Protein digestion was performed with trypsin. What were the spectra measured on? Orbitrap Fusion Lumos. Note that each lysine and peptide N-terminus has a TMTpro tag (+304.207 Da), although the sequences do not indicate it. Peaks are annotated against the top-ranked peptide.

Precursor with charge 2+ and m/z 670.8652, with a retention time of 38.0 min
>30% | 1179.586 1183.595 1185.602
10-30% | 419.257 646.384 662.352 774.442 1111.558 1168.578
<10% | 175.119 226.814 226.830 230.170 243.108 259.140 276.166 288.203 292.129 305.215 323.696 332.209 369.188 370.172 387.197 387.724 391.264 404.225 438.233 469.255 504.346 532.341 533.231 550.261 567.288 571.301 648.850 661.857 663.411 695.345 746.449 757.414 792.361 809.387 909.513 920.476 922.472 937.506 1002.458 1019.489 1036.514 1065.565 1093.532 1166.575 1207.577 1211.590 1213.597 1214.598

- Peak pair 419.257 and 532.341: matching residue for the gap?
  That is a gap of 113.084, so it matches leucine or isoleucine (L/I) (residue mass 113.084).

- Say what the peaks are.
  774.44: b4, 662.35: precursor-NH3(2+), 646.38: b3, 419.26: b1, 175.12: y1, 922.47: y7, 937.51: b5, 532.34: b2, 809.39: y6, 1065.57: b6, 567.29: y4, 695.35: y5, 792.36: y6-NH3, 259.14: y2-NH3, 276.17: y2, 909.51: a5, 404.23: y3, 305.22: whole tag, 387.20: y3-NH3, 504.35: a2, 746.45: a4, 661.86: precursor-H2O(2+), 391.26: a1, 550.26: y4-NH3, 757.41: b4-NH3, 920.48: b5-NH3

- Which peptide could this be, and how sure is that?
  NLNQYQTR, probability 99%

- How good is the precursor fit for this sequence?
  We calculate m/z 670.8657, so the error is -0.8 ppm.

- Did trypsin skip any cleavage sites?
  Count: 0.

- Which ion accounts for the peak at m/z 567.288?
  The peak at m/z 567.288 is y4: the last 4 residues (YQTR), charge 1+.